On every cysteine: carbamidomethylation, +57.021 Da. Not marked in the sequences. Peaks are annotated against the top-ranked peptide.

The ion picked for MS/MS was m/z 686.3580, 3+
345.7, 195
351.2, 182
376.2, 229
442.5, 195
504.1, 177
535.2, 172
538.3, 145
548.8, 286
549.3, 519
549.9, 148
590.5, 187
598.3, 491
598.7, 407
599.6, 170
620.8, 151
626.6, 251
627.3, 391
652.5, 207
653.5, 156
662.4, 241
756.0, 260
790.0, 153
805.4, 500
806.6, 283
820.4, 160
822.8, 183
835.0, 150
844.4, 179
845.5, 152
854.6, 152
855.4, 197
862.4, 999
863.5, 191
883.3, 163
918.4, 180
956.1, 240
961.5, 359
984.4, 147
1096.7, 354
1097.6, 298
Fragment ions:
351.2 → y3+
345.7 → y6++
805.4 → y7+
862.4 → y8+
961.5 → y9+
538.3 → y10++
662.4 → b6+
820.4 → b8+
1096.7 → b10+
549.3 → b10++
598.3 → b11++
627.3 → b12++
956.1 → b18++
844.4 → y8-H2O+
863.5 → y8+ M+1
1097.6 → b10+ M+1
Best candidate: GVDKYVSAYLVGDPLEFGK, 99%
PTMs: none; Calculated monoisotopic mass: 2056.0517 Da; Mass error: +0.2 ppm; Source protein: ABC transporter periplasmic-binding protein YphF (yphF, P77269); Protein's organism: Escherichia coli; Observed mass: 2056.052 Da

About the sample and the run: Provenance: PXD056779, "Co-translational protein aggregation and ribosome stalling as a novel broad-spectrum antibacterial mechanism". Source species: Escherichia coli. Sample conditions: material: cells. The digesting enzyme was trypsin. MS instrument: LTQ Orbitrap Elite. Low-resolution MS/MS; allow 0.5 m/z on fragment masses.